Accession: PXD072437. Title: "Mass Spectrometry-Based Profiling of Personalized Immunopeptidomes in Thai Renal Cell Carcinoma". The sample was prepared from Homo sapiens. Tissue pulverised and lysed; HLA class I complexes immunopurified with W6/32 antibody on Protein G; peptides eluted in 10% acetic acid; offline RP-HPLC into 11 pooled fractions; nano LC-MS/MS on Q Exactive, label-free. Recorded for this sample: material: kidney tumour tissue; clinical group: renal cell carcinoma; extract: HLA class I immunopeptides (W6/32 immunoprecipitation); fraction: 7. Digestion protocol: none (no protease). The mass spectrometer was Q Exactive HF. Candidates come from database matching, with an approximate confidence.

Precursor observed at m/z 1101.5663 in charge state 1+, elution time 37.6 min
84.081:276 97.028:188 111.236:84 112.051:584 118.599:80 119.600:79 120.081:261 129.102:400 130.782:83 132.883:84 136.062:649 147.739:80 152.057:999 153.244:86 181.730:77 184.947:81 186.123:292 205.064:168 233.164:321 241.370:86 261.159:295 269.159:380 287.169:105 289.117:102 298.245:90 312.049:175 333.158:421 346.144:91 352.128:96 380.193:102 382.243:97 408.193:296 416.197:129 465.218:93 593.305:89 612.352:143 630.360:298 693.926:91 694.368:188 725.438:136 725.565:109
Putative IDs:
- FIM(+15.99)GKTIEF (secure)
Modifications: oxidation on M3 | Formula: C52H80N10O14S | Explained intensity: 26% | Bonds covered: 5 of 8 | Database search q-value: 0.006 | Neutral mass: 1100.559 Da | Order not shown by the fragments: F1-I2, I7-F9
Annotated peaks: K-NH3 immonium 84.081, F immonium 120.081, a2 233.164, b2 261.159, a3 380.193, b3 408.193, b4 465.218, b5 593.305, b6-CH4SO 630.360, b6 694.368